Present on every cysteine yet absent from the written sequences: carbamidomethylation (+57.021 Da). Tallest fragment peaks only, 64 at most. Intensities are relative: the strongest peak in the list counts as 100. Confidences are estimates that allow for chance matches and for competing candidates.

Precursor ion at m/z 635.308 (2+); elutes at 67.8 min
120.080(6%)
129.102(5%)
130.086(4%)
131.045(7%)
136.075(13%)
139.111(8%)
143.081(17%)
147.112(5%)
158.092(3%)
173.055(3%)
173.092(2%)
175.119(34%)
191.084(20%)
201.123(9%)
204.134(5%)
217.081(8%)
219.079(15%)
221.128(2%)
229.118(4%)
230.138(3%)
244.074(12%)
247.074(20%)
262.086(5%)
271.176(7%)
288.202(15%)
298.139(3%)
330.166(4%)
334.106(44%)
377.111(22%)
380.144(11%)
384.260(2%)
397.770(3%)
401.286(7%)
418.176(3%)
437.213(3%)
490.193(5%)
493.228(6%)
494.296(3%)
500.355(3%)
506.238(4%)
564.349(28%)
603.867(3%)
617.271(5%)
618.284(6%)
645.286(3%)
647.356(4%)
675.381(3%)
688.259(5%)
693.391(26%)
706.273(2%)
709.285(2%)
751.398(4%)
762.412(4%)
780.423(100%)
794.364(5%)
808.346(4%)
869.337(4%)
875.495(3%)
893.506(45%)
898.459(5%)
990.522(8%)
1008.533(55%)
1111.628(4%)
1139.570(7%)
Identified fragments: 131.045 (b1) | 136.075 (Y immonium) | 158.092 (y1-NH3) | 175.119 (y1) | 201.123 (LS internal) | 217.081 (SE internal) | 219.079 (MD-CO internal) | 229.118 (DL internal) | 244.074 (b2-H2O) | 247.074 (MD internal) | 262.086 (b2) | 271.176 (y2-NH3) | 288.202 (y2) | 330.166 (LSE internal) | 377.111 (b3) | 380.144 (SEY internal) | 384.260 (y3-NH3) | 401.286 (y3) | 490.193 (b4) | 493.228 (LSEY internal) | 564.349 (y4) | 675.381 (y5-H2O) | 688.259 (b6-H2O) | 693.391 (y5) | 706.273 (b6) | 762.412 (y6-H2O) | 780.423 (y6) | 869.337 (b7) | 875.495 (y7-H2O) | 893.506 (y7) | 990.522 (y8-H2O) | 1008.533 (y8) | 1139.570 (y9)
Putative peptide: [+43.0058]-SMDLSEYIIR
Match confidence: 0.99
Modifications: carbamylation on the N-terminus | Theoretical neutral mass: 1268.6071 Da | Matched intensity: 72% | Protein's organism: Homo sapiens

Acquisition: The sample analysed here came from Homo sapiens. Sample conditions: clinical group: histologically normal; time: adult; material: CD4+ T cells; extract: basic reversed-phase peptide fractionation; method: basic reversed-phase fractionation, LTQ Orbitrap Elite; fraction: 24. The proteins had been digested by trypsin. Fragmented by HCD.